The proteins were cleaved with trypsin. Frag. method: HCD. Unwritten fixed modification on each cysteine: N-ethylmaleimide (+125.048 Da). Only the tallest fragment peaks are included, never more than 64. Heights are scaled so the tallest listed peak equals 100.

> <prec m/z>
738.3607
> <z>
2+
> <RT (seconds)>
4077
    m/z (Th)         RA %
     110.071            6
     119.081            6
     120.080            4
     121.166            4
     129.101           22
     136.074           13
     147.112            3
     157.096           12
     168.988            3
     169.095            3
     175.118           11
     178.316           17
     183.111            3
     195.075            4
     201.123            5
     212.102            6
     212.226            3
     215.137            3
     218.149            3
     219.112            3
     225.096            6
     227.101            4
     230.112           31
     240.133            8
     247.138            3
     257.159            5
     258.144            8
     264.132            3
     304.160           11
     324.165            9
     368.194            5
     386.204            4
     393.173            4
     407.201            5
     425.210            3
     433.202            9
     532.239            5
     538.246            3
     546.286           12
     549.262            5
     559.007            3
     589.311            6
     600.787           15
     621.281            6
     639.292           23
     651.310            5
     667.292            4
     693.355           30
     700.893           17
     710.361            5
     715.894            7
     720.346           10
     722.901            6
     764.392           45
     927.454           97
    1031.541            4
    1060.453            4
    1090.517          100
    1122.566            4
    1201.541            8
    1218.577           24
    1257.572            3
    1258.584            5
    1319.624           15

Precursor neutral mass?
1474.707 Da, i.e. (m/z − 1.00728) × 2.

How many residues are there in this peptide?
Residues: 12.

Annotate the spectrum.
120.08 imm F, 129.10 a2, 136.07 imm Y, 157.10 b2, 175.12 y1, 183.11 internal VT-H2O, 201.12 internal VT, 212.10 internal TQ-H2O, 219.11 internal AF, 230.11 internal TQ, 240.13 b3-H2O, 258.14 b3, 304.16 y2, 368.19 b4-H2O, 386.20 b4, 393.17 internal TQY, 433.20 y3, 532.24 b5-NH3, 546.29 y4, 549.26 b5, 600.79 y9-H2O²⁺, 651.31 y10-H2O²⁺, 693.36 y5, 764.39 y6, 927.45 y7, 1090.52 y8, 1201.54 y9-NH3, 1218.58 y9, 1319.62 y10

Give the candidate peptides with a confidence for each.
#1 GVTQYYAFLEER 99%